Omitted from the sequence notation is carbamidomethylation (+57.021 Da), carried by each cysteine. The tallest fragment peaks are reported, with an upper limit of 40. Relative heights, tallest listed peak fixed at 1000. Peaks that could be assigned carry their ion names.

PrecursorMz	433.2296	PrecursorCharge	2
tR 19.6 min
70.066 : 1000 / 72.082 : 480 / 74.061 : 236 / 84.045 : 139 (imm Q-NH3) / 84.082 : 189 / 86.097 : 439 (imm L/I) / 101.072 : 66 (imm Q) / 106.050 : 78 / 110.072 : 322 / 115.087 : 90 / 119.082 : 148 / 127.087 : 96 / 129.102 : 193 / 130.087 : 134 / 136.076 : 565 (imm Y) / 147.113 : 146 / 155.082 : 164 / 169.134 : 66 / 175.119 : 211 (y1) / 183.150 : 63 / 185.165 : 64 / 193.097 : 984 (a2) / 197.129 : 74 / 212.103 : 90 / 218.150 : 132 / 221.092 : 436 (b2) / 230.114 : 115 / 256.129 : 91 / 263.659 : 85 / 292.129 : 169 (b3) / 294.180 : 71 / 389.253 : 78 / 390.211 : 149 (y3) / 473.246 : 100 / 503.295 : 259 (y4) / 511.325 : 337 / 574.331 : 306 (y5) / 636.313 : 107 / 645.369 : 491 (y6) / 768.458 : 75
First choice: GYAALQSR
Confidence: near certain, 99%
Could also be: n/a
Modifications: none
Share of listed intensity explained: 47%
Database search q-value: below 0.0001
Protein: Regulatory protein, IclR (Pden_0188, A1AYG0)
Organism: Paracoccus denitrificans
Precursor neutral mass: 864.445 Da
Order not fixed by the main ion series: G1-Y2, Q6-S7

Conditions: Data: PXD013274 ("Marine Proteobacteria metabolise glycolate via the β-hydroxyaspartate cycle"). This one is from Paracoccus denitrificans PD1222. The proteins had been digested by trypsin. The spectra were recorded on Q Exactive.